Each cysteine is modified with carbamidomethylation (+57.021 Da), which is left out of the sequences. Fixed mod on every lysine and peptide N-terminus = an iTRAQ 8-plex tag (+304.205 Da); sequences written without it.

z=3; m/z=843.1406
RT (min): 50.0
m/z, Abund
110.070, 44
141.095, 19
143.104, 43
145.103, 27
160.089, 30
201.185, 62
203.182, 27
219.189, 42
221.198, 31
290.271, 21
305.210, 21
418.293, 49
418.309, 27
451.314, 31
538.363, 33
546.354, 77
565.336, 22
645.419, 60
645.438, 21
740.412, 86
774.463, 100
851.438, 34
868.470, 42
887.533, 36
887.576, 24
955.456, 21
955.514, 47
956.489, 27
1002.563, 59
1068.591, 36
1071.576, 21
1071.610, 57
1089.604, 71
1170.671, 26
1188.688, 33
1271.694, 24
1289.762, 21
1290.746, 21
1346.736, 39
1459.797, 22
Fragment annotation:
y1+ +K 451.314
y4+ +SDS 740.412
y5+ +Q 868.470
y6+ +S 955.514
y7+ +L 1068.591
b1+ +L 418.293
b2+ +Q 546.354
b3+ +V 645.419
b4+ +E 774.463
b5+ +L 887.533
b6+ +D 1002.563
b7+ +S 1089.604
b8+ +V 1188.688
b10+ +TG 1346.736
y5-NH3+ 851.438
b7-H2O+ 1071.610
b8-H2O+ 1170.671
b9-H2O+ 1271.694
intact tag 305.210
Call: LQVELDSVTGLLSQSDSK
Assignment confidence: high, 99%
Other possibilities: none
Modifications: only the fixed ones
Chemical formula: C95[13C]14H187N27[15N]2O38
Precursor mass error: -0.1 ppm
Explained intensity: 61%
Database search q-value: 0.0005
Protein match: Myosin-9 (Myh9, Q8VDD5)
Residues: 1278-1295
Protein's organism: Mus musculus
Order not shown by the fragments: T9-G10, S15-S17

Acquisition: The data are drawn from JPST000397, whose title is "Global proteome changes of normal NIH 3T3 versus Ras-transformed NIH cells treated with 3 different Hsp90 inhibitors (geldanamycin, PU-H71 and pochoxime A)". The analysed material came from Mus musculus. Experimental condition: material: cultured fibroblast cells; time: 24 h treatment; medium: DMEM with 10% fetal bovine serum; mixed in run: normal NIH-3T3 and Ras-transformed NIH-3T3 cells treated with vehicle (DMSO), geldanamycin, PU-H71 or pochoxime A. The proteins were cleaved with trypsin. Instrument for these spectra: TripleTOF 5600.